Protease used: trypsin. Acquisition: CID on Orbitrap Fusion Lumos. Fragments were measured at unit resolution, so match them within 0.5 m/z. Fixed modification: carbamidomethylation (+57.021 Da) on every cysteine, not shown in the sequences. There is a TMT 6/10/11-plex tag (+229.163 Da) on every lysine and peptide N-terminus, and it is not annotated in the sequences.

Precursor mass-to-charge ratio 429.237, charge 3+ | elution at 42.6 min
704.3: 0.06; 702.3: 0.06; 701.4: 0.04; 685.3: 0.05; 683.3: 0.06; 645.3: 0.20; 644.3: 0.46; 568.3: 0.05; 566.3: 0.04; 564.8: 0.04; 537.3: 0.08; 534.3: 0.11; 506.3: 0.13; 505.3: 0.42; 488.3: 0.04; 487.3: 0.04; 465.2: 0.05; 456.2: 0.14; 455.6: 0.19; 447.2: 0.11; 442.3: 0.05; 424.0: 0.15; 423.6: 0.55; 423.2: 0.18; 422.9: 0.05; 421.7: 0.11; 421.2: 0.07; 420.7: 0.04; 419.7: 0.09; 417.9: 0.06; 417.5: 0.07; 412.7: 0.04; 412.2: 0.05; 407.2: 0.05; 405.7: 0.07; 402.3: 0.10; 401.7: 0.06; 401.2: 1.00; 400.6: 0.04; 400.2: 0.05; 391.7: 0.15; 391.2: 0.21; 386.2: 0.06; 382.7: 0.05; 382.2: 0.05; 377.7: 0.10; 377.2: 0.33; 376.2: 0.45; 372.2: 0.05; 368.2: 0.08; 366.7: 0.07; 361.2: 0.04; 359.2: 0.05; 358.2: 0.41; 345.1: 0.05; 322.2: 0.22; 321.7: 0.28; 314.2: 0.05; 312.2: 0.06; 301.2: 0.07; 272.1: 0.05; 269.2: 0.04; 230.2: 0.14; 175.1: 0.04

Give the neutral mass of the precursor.
The expression (m/z − 1.00728) × 3 evaluates to 1284.689 Da.

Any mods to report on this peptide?
No.

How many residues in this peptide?
Its length is 7 residues.

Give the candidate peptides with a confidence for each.
MAPDHEK
Confidence in the match: good
Could also be: none in contention

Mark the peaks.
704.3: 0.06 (unknown); 702.3: 0.06 (unknown); 701.4: 0.04 (unknown); 685.3: 0.05 (unknown); 683.3: 0.06 (unknown); 645.3: 0.20 (b4 iso1); 644.3: 0.46 (b4); 568.3: 0.05 (unknown); 566.3: 0.04 (unknown); 564.8: 0.04 (unknown); 537.3: 0.08 (unknown); 534.3: 0.11 (unknown); 506.3: 0.13 (y2 iso1); 505.3: 0.42 (y2); 488.3: 0.04 (unknown); 487.3: 0.04 (y2-H2O); 465.2: 0.05 (unknown); 456.2: 0.14 (unknown); 455.6: 0.19 (b6++); 447.2: 0.11 (unknown); 442.3: 0.05 (unknown); 424.0: 0.15 (unknown); 423.6: 0.55 (prec-H2O+++); 423.2: 0.18 (unknown); 422.9: 0.05 (unknown); 421.7: 0.11 (unknown); 421.2: 0.07 (unknown); 420.7: 0.04 (unknown); 419.7: 0.09 (unknown); 417.9: 0.06 (unknown); 417.5: 0.07 (unknown); 412.7: 0.04 (unknown); 412.2: 0.05 (unknown); 407.2: 0.05 (unknown); 405.7: 0.07 (unknown); 402.3: 0.10 (unknown); 401.7: 0.06 (unknown); 401.2: 1.00 (unknown); 400.6: 0.04 (unknown); 400.2: 0.05 (unknown); 391.7: 0.15 (unknown); 391.2: 0.21 (b5++); 386.2: 0.06 (unknown); 382.7: 0.05 (unknown); 382.2: 0.05 (unknown); 377.7: 0.10 (unknown); 377.2: 0.33 (unknown); 376.2: 0.45 (y1); 372.2: 0.05 (unknown); 368.2: 0.08 (unknown); 366.7: 0.07 (unknown); 361.2: 0.04 (b1); 359.2: 0.05 (unknown); 358.2: 0.41 (y1-H2O); 345.1: 0.05 (unknown); 322.2: 0.22 (unknown); 321.7: 0.28 (y3++); 314.2: 0.05 (unknown); 312.2: 0.06 (unknown); 301.2: 0.07 (unknown); 272.1: 0.05 (unknown); 269.2: 0.04 (unknown); 230.2: 0.14 (unknown); 175.1: 0.04 (unknown)

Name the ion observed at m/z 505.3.
mz=505.3; ion=y2; description=the last 2 residues (EK), charge 1+

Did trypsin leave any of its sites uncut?
No missed sites.

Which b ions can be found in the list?
b1, b4, b5 and b6.

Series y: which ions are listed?
y1, y2 and y3.